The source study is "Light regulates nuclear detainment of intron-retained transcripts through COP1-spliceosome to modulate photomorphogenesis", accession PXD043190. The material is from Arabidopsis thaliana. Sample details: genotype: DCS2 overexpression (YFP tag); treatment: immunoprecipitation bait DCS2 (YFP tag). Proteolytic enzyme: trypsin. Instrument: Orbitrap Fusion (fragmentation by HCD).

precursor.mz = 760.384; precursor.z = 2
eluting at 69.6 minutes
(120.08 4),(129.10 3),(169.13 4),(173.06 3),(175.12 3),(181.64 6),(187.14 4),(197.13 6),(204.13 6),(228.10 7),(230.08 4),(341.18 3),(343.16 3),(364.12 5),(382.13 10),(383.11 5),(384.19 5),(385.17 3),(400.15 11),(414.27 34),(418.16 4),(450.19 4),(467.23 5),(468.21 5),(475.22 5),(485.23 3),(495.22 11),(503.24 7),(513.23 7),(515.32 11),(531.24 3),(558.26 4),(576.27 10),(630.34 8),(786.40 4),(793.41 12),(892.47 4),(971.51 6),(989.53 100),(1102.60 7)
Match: GDGSTIPVYDTPIGK (confidence 99%)
Mods: none; Formula: C67H106N16O24; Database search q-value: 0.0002; Observed mass: 1518.753 Da; Specificity: one end was not made by the enzyme; Order not fixed by the main ion series: G1-D2, S4-T5, P12-I13, G14-K15
Peak assignments: 989.53 -> y(9)+; 414.27 -> y(4)+; 793.41 -> y(7)+; 515.32 -> y(5)+; 400.15 -> b(5)-H2O+; 576.27 -> int PVYDT; 630.34 -> y(6)+; 503.24 -> a(6)+; 1102.60 -> y(10)+; 513.23 -> b(6)-H2O+; 197.13 -> int PV; 971.51 -> y(9)-H2O+; 204.13 -> y(2)+; 475.22 -> int PVYD; 169.13 -> int PV-CO; 230.08 -> b(3)+; 418.16 -> b(5)+; 892.47 -> y(8)+; 129.10 -> y(1)-H2O+; 531.24 -> b(6)+; 173.06 -> b(2)+